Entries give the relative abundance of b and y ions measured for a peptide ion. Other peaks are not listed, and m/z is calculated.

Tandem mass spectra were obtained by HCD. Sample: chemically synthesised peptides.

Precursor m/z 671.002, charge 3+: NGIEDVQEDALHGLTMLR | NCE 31
172.07 80 b2
175.12 39 y1
285.16 70 b3
288.20 21 y2
414.23 19 y7^2
419.24 5 y3
470.77 4 y8^2
506.29 9 y9^2
520.29 16 y4
529.23 3 b5
563.81 13 y10^2
628.33 24 y11^2
633.38 6 y5
690.40 72 y6
692.36 41 y12^2
741.89 39 y13^2
799.40 60 y14^2
827.46 64 y7
863.93 100 y15^2
920.47 11 y16^2
940.54 23 y8
948.98 6 y17^2
1011.58 19 y9
1126.60 21 y10
1255.65 20 y11
1383.70 8 y12

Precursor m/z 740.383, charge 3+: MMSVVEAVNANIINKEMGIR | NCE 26
175.12 6 y1
263.09 20 b2
350.12 10 b3
449.19 5 b4
476.26 3 y4
605.31 3 y5
686.87 13 y12^2
736.41 15 y13^2
771.92 29 y14^2
836.45 63 y15^2
847.45 6 y7
885.98 78 y16^2
935.51 18 y17^2
960.53 6 y8
979.03 100 y18^2
1044.55 18 y19^2
1187.66 3 y10
1372.74 2 y12

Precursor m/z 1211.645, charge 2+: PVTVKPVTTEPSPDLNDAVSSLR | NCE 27
175.12 6 y1
197.13 19 b2
298.18 81 b3
397.24 82 b4
462.27 11 y4
525.34 100 b5
622.39 8 b6
632.37 37 y6
721.46 22 b7
822.51 15 b8
923.56 9 b9
974.53 30 y9
1013.53 6 y19^2
1052.60 44 b10
1063.06 6 y20^2
1113.58 4 y21^2
1186.61 12 y11
1370.69 76 y13
1448.76 9 b14
1499.73 13 y14
1600.78 6 y15
1701.83 11 y16

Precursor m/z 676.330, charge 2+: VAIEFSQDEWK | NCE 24
147.11 11 y1
171.11 51 b2
284.20 30 b3
333.19 15 y2
413.24 24 b4
462.23 6 y3
470.21 6 y7^2
534.74 2 y8^2
560.31 7 b5
577.26 9 y4
591.28 45 y9^2
626.80 4 y10^2
647.34 2 b6
705.32 10 y5
792.35 55 y6
890.43 4 b8
939.42 100 y7
1019.47 3 b9
1068.46 98 y8
1181.55 42 y9
1205.55 3 b10
1252.58 15 y10

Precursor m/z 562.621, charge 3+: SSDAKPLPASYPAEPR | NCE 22
175.07 4 b2
175.12 1 y1
272.17 6 y2
285.16 64 y5^2
290.10 1 b3
350.19 1 b7^2
361.14 2 b4
366.69 10 y6^2
398.71 6 b8^2
401.21 1 y3
410.20 1 y7^2
434.23 7 b9^2
445.72 1 y8^2
472.25 6 y4
477.75 11 b10^2
489.23 2 b5
494.25 7 y9^2
559.28 5 b11^2
569.30 100 y5
586.28 1 b6
599.32 1 y11^2
607.81 1 b12^2
643.32 1 b13^2
663.36 1 y12^2
698.88 2 y13^2
699.37 9 b7
732.37 5 y6
756.40 6 y14^2
796.42 1 b8
799.91 1 y15^2
819.40 6 y7
867.46 6 b9
890.44 2 y8
954.49 15 b10
987.49 1 y9
1117.55 11 b11

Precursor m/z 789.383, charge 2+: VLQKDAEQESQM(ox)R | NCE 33
175.12 15 y1
213.16 50 b2
322.15 8 y2
341.22 41 b3
450.21 7 y3
469.31 5 b4
537.24 36 y4
555.23 6 y9^2
584.34 30 b5
619.28 62 y10^2
655.38 15 b6
666.29 34 y5
683.31 56 y11^2
739.85 41 y12^2
784.42 14 b7
794.35 42 y6
912.48 5 b8
923.39 33 y7
994.43 51 y8
1041.52 7 b9
1109.45 100 y9
1128.55 2 b10
1237.55 50 y10
1256.61 3 b11
1365.61 15 y11